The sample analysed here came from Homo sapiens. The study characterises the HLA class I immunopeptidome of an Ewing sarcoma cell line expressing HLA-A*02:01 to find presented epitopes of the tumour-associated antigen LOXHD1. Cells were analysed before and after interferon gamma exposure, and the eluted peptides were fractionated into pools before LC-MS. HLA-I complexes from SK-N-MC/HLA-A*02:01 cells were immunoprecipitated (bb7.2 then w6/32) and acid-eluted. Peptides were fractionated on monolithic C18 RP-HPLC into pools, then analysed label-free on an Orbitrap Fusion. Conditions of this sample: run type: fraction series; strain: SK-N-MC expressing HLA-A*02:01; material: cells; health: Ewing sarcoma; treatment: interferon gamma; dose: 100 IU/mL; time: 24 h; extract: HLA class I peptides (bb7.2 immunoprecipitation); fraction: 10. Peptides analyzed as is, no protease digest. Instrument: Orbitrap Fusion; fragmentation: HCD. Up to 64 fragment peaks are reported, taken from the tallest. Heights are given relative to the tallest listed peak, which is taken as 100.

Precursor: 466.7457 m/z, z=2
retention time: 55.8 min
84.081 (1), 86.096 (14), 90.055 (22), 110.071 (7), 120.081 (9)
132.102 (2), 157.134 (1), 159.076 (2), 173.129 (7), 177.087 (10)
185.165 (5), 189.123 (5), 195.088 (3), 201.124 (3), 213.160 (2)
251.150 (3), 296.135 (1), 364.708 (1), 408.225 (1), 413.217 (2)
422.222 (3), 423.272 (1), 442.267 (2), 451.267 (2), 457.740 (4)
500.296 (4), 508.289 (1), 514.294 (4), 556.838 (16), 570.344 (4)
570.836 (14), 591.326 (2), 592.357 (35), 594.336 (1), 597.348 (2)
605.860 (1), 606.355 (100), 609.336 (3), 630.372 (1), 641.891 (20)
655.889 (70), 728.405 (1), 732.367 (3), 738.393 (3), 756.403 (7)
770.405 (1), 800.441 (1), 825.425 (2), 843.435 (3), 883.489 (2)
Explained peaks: 90.055: y1 +A, 177.087: y2 +S, 732.367: y7, 201.124: b2 +SL, 451.267: b4 +LH, 508.289: b5 +G, 609.336: b6 +T, 756.403: b7 +F, 843.435: b8 +S, 422.222: b8++, 159.076: y2-H2O, 591.326: b6-H2O, 738.393: b7-H2O, 825.425: b8-H2O, 413.217: b8-H2O++, 173.129: a2, 423.272: a4, 728.405: a7, 457.740: precursor-H2O++, 296.135: internal HGT, 86.096: L/I immonium, 110.071: H immonium, 120.081: F immonium
Interpretation: SLLHGTFSA
Certainty: 99%
Could also be: none
Modifications: none
Formula: C42H65N11O13
Precursor mass error: +0.6 ppm
Share of listed intensity explained: 27%
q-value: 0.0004
Source protein: tRNA (adenine(58)-N(1))-methyltransferase non-catalytic subunit TRM6 (TRMT6, Q9UJA5)
Taxon: Homo sapiens
Precursor neutral mass: 931.477 Da